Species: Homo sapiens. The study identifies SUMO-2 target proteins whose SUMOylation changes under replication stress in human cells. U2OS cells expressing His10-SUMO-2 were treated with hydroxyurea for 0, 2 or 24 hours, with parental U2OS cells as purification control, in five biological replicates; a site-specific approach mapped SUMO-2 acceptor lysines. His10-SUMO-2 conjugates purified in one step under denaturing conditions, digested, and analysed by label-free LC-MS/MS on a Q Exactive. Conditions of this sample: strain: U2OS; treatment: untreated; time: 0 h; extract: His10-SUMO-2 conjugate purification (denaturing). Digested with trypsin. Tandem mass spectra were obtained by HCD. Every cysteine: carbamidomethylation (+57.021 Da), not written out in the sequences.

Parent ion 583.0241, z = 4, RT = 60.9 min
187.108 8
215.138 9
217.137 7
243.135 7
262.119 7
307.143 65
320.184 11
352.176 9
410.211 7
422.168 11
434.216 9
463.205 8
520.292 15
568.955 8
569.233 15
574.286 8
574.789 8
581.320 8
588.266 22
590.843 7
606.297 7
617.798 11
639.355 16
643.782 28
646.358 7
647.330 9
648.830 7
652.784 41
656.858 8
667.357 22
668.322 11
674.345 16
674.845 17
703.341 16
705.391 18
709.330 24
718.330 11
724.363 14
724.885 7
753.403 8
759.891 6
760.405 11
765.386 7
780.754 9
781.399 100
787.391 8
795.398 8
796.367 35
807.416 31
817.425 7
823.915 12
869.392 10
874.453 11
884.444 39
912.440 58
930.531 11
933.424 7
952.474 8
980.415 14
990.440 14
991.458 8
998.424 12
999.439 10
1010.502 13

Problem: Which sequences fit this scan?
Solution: IRSYFNMIEGQGHGAVFDCK
Assignment confidence: very likely
Next best: -

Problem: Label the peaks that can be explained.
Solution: 307.143 y2 | 422.168 y3 | 569.233 y4 | 796.367 y7 | 933.424 y8 | 990.440 y9 | 588.266 y11++ | 652.784 y12++ | 709.330 y13++ | 520.292 b4 | 667.357 b5 | 781.399 b6 | 912.440 b7 | 606.297 b10++ | 643.782 y12-H2O++ | 753.403 a6 | 884.444 a7 | 215.138 int IE-CO | 243.135 int IE | 262.119 int FN

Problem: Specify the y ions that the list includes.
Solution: y2, y3, y4, y7, y8, y9, y11, y12 and y13.

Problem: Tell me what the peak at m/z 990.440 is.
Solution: At m/z 990.440: y9, corresponding to the last 9 residues (GHGAVFDCK), charge 1+.

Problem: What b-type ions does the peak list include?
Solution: b4, b5, b6, b7 and b10.

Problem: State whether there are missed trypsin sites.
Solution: Yes, 1: after R2.